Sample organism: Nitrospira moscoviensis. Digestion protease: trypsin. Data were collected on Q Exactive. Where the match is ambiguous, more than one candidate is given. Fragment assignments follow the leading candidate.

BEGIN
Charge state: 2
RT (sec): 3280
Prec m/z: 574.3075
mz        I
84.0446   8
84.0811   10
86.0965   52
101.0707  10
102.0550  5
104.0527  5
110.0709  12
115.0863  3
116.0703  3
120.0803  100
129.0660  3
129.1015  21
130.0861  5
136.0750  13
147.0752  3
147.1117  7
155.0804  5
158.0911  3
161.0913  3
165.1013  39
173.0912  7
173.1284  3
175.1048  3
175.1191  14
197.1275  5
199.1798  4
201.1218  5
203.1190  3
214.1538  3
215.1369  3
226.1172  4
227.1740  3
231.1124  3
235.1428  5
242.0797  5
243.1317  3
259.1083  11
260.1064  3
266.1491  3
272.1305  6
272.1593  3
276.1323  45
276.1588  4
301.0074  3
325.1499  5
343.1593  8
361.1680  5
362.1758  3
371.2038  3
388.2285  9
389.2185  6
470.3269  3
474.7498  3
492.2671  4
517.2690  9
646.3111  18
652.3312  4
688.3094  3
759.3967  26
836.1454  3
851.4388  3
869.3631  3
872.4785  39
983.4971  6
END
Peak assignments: {"imm. E-H2O": 84.0446, "imm. L/I": 86.0965, "imm. Q": 101.0707, "imm. E": 102.0550, "imm. F": 120.0803, "y1-NH3": 158.0911, "y1": 175.1191, "LI-CO internal": 199.1798, "IE-CO internal": 215.1369, "LI internal": 227.1740, "IE internal": 243.1317, "b2-NH3": 259.1083, "y2-NH3": 272.1305, "b2": 276.1323, "EVN-H2O internal": 325.1499, "EVN internal": 343.1593, "b3-H2O": 371.2038, "y3": 388.2285, "b3": 389.2185, "y4": 517.2690, "y5": 646.3111, "y6": 759.3967, "y7": 872.4785}
Candidates, best first:
1) FQLIEEVNR	99%
Molecular formula: C51H82N14O16
Calculated mass: 1146.6033 Da
Intensity explained: 62%
Backbone bonds with an ion: 6 of 8
Protein: HIT domain-containing protein (NITMOv2_0795, A0A0K2G8G5)
Protein positions: 67-75
Organism: Nitrospira moscoviensis
Stretches of unproven order: F1-Q2, V7-N8